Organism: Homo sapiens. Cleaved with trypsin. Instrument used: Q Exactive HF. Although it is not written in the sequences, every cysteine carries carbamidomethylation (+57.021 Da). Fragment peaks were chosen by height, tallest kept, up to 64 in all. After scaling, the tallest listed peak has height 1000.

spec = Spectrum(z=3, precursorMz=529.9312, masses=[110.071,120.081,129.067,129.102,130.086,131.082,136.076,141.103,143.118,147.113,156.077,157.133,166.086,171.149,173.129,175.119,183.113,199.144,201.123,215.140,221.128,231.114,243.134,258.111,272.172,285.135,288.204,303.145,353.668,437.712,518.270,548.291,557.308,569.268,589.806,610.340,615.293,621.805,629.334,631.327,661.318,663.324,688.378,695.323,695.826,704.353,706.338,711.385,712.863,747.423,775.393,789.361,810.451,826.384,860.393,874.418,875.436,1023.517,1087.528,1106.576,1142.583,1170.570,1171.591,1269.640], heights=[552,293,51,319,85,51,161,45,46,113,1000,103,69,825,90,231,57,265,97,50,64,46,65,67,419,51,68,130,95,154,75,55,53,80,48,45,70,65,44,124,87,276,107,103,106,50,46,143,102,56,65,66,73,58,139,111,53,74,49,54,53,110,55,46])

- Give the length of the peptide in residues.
  Residue count: 13.

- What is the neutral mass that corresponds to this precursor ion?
  1586.772 Da, which is the difference m/z − 1.00728 multiplied by 3.

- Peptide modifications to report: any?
  Reportable modification: yes; oxidation on M3 and oxidation on M4.

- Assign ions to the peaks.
  y1 156.077
y2 303.145
y5 615.293
y7 826.384
y9++ 548.291
y10++ 621.805
y11++ 695.323
b2 199.144
y2-H2O 285.135
y10-CH4SO++ 589.806
y11-CH4SO++ 663.324
a2 171.149
H immonium 110.071
F immonium 120.081
y11++ 13C 695.826

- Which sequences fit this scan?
  #1 VVM(+15.99)M(+15.99)IRPNPNTFH [high]

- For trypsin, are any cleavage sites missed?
  Zero missed sites.